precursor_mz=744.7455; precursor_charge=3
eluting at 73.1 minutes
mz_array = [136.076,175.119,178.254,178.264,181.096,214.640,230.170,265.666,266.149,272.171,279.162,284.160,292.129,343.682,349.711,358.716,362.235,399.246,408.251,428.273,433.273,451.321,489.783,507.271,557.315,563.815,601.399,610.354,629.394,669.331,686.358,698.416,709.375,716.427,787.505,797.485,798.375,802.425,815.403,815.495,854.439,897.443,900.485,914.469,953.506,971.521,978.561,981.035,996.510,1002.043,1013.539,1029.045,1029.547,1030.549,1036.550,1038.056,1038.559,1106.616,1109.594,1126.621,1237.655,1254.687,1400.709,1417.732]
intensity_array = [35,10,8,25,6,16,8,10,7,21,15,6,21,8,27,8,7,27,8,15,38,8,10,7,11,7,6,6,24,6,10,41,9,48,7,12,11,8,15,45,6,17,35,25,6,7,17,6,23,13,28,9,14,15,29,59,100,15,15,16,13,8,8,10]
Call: [+304.2071]-GAPVSVYQIVVEEERPR
Confidence: 0.90
Intensity explained: 63%
Bonds covered: 15 of 16
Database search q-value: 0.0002
Protein: Receptor-type tyrosine-protein phosphatase mu (Ptprm, P28828)
Location: 615-631
Interpreted peaks: {"175.12": "y1", "272.17": "y2", "428.27": "y3", "214.64": "y3++", "557.32": "y4", "279.16": "y4++", "686.36": "y5", "343.68": "y5++", "815.40": "y6", "914.47": "y7", "1013.54": "y8", "507.27": "y8++", "1126.62": "y9", "563.82": "y9++", "1254.69": "y10", "1417.73": "y11", "709.38": "y11++", "802.43": "y13++", "900.49": "y15++", "362.24": "b1", "433.27": "b2", "629.39": "b4", "716.43": "b5", "815.50": "b6", "978.56": "b7", "1106.62": "b8", "981.04": "b15++", "669.33": "y5-NH3", "798.38": "y6-NH3", "897.44": "y7-NH3", "996.51": "y8-NH3", "1109.59": "y9-NH3", "1237.66": "y10-NH3", "1400.71": "y11-NH3", "698.42": "b5-H2O", "797.49": "b6-H2O", "601.40": "a4", "787.51": "a6", "266.15": "internal PVS-H2O", "284.16": "internal PVS", "292.13": "internal YQ", "136.08": "immonium Y"}

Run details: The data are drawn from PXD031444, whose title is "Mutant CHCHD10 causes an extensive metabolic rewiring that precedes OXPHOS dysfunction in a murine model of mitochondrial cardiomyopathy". Sample from Mus musculus. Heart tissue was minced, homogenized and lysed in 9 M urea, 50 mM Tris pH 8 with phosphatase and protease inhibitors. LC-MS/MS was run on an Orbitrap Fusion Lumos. Sample conditions: material: heart. The enzyme used for digestion was trypsin. Instrument = Orbitrap Fusion Lumos; fragmentation = HCD.